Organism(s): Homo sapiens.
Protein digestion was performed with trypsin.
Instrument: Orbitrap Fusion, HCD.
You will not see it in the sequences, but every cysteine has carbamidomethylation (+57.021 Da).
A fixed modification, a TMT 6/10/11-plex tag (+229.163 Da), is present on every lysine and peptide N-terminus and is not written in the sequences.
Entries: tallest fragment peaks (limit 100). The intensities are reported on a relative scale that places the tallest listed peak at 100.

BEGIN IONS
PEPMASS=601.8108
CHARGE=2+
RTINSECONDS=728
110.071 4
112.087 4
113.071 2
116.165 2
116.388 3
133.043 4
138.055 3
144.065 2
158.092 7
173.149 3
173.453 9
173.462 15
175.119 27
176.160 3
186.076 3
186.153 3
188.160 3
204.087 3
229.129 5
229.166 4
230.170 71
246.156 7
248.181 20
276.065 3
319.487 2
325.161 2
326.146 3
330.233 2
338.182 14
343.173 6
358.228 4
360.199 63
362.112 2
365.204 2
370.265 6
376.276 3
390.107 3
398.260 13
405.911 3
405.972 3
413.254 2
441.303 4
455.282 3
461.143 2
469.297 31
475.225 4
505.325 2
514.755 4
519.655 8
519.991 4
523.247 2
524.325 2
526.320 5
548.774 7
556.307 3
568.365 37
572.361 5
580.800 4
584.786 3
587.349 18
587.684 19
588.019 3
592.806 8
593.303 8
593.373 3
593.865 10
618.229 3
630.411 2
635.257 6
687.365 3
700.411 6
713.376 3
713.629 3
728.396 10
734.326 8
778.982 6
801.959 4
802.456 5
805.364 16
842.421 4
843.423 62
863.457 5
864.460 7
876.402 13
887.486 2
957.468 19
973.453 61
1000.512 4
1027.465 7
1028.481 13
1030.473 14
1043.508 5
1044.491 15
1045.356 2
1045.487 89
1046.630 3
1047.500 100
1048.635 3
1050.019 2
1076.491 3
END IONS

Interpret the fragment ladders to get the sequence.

The precursor, m/z 601.8108 with charge state 2+, has neutral mass 1201.607 Da.

The y ladder begins at 19.018 (water plus a proton) and is read from the C-terminus:
y1 175.119: +156.101 = R
y2 246.156: +71.037 = A
y3 360.199: +114.043 = N
y4 475.225: +115.026 = D
y5 635.257: +160.032 = C(+57.02)
y6 734.326: +99.069 = V
y7 805.364: +71.038 = A
y8 876.402: +71.038 = A
Mass difference, last y ion to MH+: 326.21 = P with the terminal +229.16

Take a proton (1.007) as the start and read the b series from the N-terminus:
b2 398.260: +397.253 = a gap that fits A + P, after taking off the terminal +229.16 (order open)
b3 469.297: +71.037 = A
b4 568.365: +99.068 = V
b5 728.396: +160.031 = C(+57.02)
b6 843.423: +115.027 = D
b7 957.468: +114.045 = N
Last b -> MH+ - H2O (whole peptide): 227.14 = a gap that fits A + R, or L/I + N, or Q + V (order open)

The peptide comes out as PAAVCDNAR, calculated mass 1201.608 Da.

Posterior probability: 99%
Identified fragments: 112.087: imm. R-NH3 | 133.043: imm. C(cam) | 158.092: y1-NH3 | 175.119: y1 | 229.129: y2-NH3 | 230.170: intact tag | 246.156: y2 | 343.173: y3-NH3 | 360.199: y3 | 370.265: a2 | 390.107: int. CDN | 398.260: b2 | 441.303: a3 | 461.143: int. CDNA | 469.297: b3 | 475.225: y4 | 568.365: b4 | 592.806: precursor-H2O++ | 593.303: precursor-NH3++ | 618.229: y5-NH3 | 635.257: y5 | 728.396: b5 | 734.326: y6 | 805.364: y7 | 843.423: b6 | 876.402: y8 | 957.468: b7